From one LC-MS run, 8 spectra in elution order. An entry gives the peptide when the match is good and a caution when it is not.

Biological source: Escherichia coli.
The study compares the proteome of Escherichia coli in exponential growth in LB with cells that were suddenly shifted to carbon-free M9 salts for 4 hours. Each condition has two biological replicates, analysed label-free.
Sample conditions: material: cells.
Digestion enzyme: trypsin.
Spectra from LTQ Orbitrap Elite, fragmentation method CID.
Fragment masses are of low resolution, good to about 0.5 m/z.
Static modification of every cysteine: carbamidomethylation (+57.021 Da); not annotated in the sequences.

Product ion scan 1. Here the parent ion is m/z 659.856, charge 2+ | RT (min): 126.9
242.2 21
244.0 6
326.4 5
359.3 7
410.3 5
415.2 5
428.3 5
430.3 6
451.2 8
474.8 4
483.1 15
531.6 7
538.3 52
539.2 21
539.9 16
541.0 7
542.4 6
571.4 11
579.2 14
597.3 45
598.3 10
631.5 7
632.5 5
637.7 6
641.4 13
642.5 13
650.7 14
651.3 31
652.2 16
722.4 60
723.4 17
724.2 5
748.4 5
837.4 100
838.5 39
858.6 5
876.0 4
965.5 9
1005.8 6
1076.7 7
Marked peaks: 451.2: y3 +YLR | 538.3: y4 +S | 651.3: y5 +L | 722.4: y6 +A | 837.4: y7 +D | 965.5: y8 +K | 483.1: y8(2+) | 539.9: y9(2+) +I | 597.3: b5 | 410.3: y7-H2O(2+) | 579.2: b5-H2O | 650.7: parent-H2O(2+) | 539.2: y4 13C | 598.3: b5 13C | 652.2: y5 13C | 723.4: y6 13C | 838.5: y7 13C
Match: [Gln->pyro-Glu]-QEIKDALSYLR (confident)

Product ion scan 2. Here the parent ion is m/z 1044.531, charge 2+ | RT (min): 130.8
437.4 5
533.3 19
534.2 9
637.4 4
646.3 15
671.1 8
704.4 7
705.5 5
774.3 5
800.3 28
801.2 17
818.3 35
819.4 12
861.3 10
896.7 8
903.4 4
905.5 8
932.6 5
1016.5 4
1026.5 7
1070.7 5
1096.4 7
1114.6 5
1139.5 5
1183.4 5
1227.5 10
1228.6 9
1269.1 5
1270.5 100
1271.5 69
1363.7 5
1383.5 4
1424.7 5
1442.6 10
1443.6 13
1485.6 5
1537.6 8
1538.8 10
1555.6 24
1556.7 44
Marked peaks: 533.3: y5 | 646.3: y6 +L | 774.3: y7 +Q | 861.3: y8 +S | 1270.5: y12 | 1383.5: y13 +L | 818.3: b8 | 1114.6: b11 +PAQ | 1227.5: b12 +L | 1442.6: b14 +SQ | 1555.6: b15 +L | 800.3: b8-H2O | 1096.4: b11-H2O | 1424.7: b14-H2O | 1537.6: b15-H2O | 1538.8: b15-NH3 | 819.4: b8 13C | 1228.6: b12 13C | 1271.5: y12 13C
Match: AGLYAQTLPAQLSQLPACGE (probable)

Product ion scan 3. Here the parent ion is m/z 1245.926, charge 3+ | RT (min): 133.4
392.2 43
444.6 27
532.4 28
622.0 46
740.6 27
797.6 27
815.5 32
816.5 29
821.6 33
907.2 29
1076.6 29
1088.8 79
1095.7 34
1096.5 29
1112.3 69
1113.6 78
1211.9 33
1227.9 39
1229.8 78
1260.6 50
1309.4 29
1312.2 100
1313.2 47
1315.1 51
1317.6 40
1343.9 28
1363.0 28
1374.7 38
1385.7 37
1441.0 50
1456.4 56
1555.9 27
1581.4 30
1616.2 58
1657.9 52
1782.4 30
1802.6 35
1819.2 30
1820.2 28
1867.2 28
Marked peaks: 1088.8: y11 | 1312.2: y26(2+) | 1113.6: b12 | 1260.6: b13 +F | 1095.7: b12-H2O | 1555.9: b17-H2O | 1096.5: b12-H2O 13C
Match: TPADTGDSIGVVFANGAIMDGEETQGNVGGDTTAAQIR (possible)

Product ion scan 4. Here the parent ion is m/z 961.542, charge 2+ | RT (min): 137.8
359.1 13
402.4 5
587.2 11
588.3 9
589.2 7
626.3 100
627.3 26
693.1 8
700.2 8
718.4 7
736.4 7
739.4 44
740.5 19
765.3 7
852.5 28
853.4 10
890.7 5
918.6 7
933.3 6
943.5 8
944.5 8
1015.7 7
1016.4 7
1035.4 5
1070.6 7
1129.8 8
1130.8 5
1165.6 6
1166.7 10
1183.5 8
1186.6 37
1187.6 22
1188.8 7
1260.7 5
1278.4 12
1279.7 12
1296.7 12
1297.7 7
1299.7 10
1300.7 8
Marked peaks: 359.1: y3 +IAR | 626.3: y6 +PAV | 739.4: y7 +L | 852.5: y8 +I | 1015.7: y9 +Y | 1129.8: y10 +N | 1186.6: y11 +G | 1299.7: y12 +I | 736.4: b7 | 1070.6: b10 +GNY | 1183.5: b11 +I | 1296.7: b12 +L | 1165.6: b11-H2O | 765.3: a8 | 627.3: y6 13C | 740.5: y7 13C | 853.4: y8 13C | 1130.8: y10 13C | 1187.6: y11 13C | 1297.7: b12 13C | 1300.7: y12 13C
Match: IYASSTIGNYILPAVIAR (probable)

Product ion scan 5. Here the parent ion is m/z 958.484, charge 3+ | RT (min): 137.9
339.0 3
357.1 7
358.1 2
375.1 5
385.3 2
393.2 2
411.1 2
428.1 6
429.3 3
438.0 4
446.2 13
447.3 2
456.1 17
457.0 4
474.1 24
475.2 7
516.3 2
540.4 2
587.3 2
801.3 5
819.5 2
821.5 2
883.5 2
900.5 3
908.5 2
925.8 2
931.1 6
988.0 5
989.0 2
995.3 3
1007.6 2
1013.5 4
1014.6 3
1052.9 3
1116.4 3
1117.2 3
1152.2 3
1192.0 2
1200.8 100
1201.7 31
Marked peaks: 931.1: y16(2+) | 1152.2: y20(2+) | 1200.8: y21(2+) +P | 375.1: b4 | 474.1: b5 +V | 900.5: b9 | 1013.5: b10 +L | 456.1: b5-H2O | 446.2: a5 | 457.0: b5-H2O 13C | 475.2: b5 13C | 1014.6: b10 13C
Match: SATDVPAEELPDSEMFLLGRPMLQAR (probable)

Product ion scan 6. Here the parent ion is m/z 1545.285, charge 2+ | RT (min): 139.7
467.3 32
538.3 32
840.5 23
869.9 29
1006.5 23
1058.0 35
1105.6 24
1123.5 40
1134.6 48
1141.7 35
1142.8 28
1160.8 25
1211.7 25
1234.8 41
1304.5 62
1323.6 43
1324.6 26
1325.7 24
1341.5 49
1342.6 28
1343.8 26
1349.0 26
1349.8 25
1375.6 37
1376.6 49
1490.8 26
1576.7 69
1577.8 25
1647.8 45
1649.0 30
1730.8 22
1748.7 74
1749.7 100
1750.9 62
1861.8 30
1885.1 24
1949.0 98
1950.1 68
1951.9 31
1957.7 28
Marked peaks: 1006.5: y10 | 1134.6: y11 +Q | 1304.5: y13 +AV | 1375.6: y14 +A | 1576.7: y16 +SN | 1647.8: y17 +A | 1748.7: y18 +T | 1861.8: y19 +I | 1949.0: y20 +S | 1141.7: b12 | 1341.5: b14 +SI | 1730.8: y18-H2O | 467.3: b5-H2O | 1123.5: b12-H2O | 1211.7: b13-NH3 | 1323.6: b14-H2O | 1142.8: b12 13C | 1342.6: b14 13C | 1577.8: y16 13C | 1649.0: y17 13C | 1749.7: y18 13C | 1950.1: y20 13C
Match: [Gln->pyro-Glu]-QNSATASAADKLSITASNAAVQGGEAMTTVIK (probable)

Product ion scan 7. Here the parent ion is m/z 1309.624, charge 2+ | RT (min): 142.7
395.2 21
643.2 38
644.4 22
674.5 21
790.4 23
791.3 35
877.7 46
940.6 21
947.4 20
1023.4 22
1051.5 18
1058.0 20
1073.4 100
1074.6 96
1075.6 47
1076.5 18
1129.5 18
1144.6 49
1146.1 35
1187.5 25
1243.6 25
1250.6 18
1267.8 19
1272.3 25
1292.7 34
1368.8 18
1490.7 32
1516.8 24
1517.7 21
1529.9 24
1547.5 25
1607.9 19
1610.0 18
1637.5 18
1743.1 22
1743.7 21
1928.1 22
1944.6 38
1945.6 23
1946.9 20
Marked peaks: 790.4: y7 | 877.7: y8 +S | 1073.4: y10 +PV | 1144.6: y11 +A | 1490.7: y13 +WC | 1944.6: y17 | 674.5: b6 | 1243.6: y22-H2O(2+) | 395.2: b4-NH3 | 1945.6: y17 13C
Match: NLLADFPVEEWCAPVSGPEQGFR (probable)

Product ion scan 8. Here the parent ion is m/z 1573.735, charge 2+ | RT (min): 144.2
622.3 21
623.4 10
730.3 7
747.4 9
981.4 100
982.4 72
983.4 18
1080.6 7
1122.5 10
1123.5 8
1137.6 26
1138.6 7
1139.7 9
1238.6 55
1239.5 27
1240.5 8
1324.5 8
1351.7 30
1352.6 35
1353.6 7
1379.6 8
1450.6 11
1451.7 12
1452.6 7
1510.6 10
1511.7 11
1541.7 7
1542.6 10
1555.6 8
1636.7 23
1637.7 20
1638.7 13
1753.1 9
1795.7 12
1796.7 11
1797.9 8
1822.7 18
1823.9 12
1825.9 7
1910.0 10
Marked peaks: 622.3: y6 | 981.4: y9 +PFD | 1080.6: y10 +V | 1137.6: y11 +G | 1238.6: y12 +T | 1351.7: y13 +I | 1450.6: y14 +V | 1636.7: y15 +W | 1822.7: y17 +AD | 747.4: b6 | 1122.5: b9 +PYD | 1324.5: b11 +SD | 1510.6: b13 +AD | 1795.7: b15 +WV | 730.3: b6-NH3 | 623.4: y6 13C | 982.4: y9 13C | 1123.5: b9 13C | 1138.6: y11 13C | 1239.5: y12 13C | 1451.7: y14 13C | 1511.7: b13 13C | 1637.7: y15 13C | 1796.7: b15 13C | 1823.9: y17 13C
Match: LPM[Oxidation]NFQPYDSDADWVITGVPFDMATSGR (probable)